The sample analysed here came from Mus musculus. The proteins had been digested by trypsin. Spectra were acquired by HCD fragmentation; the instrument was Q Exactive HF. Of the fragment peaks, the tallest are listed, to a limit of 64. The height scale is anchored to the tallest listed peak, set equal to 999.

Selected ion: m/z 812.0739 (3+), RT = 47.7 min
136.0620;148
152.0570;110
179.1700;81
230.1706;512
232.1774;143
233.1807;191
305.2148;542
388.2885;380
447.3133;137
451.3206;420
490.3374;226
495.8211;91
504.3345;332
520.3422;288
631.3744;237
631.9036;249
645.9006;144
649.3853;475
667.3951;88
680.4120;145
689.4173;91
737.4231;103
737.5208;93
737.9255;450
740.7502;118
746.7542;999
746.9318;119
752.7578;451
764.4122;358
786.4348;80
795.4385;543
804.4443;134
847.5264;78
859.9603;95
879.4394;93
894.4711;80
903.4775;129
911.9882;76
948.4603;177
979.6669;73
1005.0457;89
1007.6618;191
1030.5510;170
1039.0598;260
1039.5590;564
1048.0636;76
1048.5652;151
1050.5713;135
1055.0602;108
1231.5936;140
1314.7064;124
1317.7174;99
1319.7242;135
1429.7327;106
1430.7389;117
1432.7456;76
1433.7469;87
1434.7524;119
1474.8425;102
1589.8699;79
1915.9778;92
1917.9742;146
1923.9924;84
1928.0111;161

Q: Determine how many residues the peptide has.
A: Length: 11 residues.

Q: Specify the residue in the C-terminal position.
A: The residue is lysine (K).

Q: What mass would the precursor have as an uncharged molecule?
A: 2433.200 Da, where the mass equals 3 times (m/z − 1.00728).

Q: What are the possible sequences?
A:
  [TMTpro]-K[TMTpro]RNPWS[Phospho]DDES[Phospho]K[TMTpro] (99%)

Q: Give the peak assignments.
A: 795.4385 b8-98^2 | 305.2148 cleaved tag | 649.3853 y3-98 | 737.9255 b7-98^2 | 451.3206 y1 | 764.4122 y4-98 | 504.3345 b3^2 | 520.3422 y2-98 | 1007.6618 b3 | 680.4120 b6-98^2 | 645.9006 b5^2 | 447.3133 b2^2 | 1474.8425 b7-98 | 859.9603 b9-98^2 | 879.4394 y5-98 | 737.5208 b1 | 495.8211 b3-17^2 | 1589.8699 b8-98 | 979.6669 a3